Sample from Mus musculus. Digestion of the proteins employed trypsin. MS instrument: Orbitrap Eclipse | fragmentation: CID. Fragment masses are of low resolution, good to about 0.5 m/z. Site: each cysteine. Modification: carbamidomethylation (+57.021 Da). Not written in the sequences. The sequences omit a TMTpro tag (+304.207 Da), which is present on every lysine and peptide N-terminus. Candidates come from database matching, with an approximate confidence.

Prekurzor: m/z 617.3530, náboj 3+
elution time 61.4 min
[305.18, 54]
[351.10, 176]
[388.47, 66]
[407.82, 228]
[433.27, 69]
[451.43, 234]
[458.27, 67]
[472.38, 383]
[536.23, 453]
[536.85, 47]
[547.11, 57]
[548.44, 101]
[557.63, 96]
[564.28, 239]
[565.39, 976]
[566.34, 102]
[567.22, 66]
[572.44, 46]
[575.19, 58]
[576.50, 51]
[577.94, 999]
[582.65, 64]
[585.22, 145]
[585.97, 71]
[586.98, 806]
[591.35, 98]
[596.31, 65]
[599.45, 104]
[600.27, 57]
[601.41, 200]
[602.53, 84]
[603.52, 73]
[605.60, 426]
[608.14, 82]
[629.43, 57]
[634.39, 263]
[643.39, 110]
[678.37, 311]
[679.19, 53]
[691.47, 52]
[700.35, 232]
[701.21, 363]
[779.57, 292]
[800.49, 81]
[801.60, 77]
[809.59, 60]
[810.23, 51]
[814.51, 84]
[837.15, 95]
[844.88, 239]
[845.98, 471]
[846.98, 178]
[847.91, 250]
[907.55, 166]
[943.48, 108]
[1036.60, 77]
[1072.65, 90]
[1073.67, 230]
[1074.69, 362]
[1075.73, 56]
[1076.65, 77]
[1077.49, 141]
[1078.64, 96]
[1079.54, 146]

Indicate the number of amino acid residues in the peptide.
Number of residues: 10.

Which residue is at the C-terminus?
Lysine (K).

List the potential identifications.
MQHLEQTLNK 99%

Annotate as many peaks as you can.
577.94: b7-H2O++ | 565.39: y2 | 586.98: b7++ | 536.23: b6++ or a2 | 472.38: b5++ or y9+++ | 701.21: b3 | 678.37: y3 | 779.57: y4 | 634.39: b8-H2O++ | 564.28: b2 | 451.43: y1 | 700.35: b9++ | 407.82: b4++ | 351.10: b3++ | 907.55: y5 | 643.39: b8++ | 943.48: b5 | 566.34: y2 isotope | 814.51: b4 | 1036.60: y6 | 433.27: y1-H2O | 679.19: y3 isotope | 691.47: b9-H2O++